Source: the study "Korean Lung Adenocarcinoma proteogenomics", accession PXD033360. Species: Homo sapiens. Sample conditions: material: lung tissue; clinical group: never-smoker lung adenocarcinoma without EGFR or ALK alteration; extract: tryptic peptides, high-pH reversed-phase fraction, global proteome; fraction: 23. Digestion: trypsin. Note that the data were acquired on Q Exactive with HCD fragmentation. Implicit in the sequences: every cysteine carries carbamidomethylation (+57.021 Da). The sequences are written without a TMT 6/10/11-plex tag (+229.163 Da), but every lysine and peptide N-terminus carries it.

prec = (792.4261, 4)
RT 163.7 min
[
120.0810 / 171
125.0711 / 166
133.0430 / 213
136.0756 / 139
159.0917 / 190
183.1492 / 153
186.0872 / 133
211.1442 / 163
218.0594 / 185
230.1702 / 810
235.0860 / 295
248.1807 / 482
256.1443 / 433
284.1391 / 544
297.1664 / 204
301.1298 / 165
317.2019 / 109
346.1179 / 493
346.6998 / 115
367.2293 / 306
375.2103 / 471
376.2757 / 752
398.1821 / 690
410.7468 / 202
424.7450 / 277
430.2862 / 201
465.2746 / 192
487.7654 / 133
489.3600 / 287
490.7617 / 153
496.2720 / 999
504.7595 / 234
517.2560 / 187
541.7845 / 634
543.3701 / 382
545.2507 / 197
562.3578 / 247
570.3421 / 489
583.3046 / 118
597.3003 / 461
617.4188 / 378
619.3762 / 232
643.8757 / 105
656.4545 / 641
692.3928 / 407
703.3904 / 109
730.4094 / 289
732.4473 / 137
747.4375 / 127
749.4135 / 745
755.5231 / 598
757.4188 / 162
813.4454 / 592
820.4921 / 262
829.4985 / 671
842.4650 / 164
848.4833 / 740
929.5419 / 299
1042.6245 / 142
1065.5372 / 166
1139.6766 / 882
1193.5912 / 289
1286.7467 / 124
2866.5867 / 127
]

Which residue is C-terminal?
It is lysine (K).

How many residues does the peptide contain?
Residue count: 23.

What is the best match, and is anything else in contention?
HEPVGVCGQIIPWNFPLVM[+15.9949]QGWK
Certainty: 99%

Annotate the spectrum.
- 496.2720: b2
- 1139.6766: y8-CH4SO
- 230.1702: intact tag
- 376.2757: y1
- 749.4135: b5
- 848.4833: b6
- 398.1821: PWN internal
- 346.1179: CGQ internal
- 375.2103: b5++
- 597.3003: b9++
- 692.3928: b4
- 367.2293: b1
- 929.5419: y6-CH4SO
- 730.4094: y4-NH3
- 1193.5912: b9
- 424.7450: b6++
- 820.4921: a6
- 562.3578: y2
- 504.7595: b7++
- 619.3762: y3
- 133.0430: immonium C(cam)
- 297.1664: b3++
- 545.2507: PWNF internal
- 159.0917: immonium W
- 120.0810: immonium F
- 1065.5372: b8
- 1042.6245: y7-CH4SO
- 747.4375: y4
- 1286.7467: y9-CH4SO
- 346.6998: b4++

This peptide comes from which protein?
Aldehyde dehydrogenase X, mitochondrial (ALDH1B1, P30837), residues 173 to 195.

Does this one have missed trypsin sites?
Zero missed sites.

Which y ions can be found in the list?
y1, y2, y3 and y4.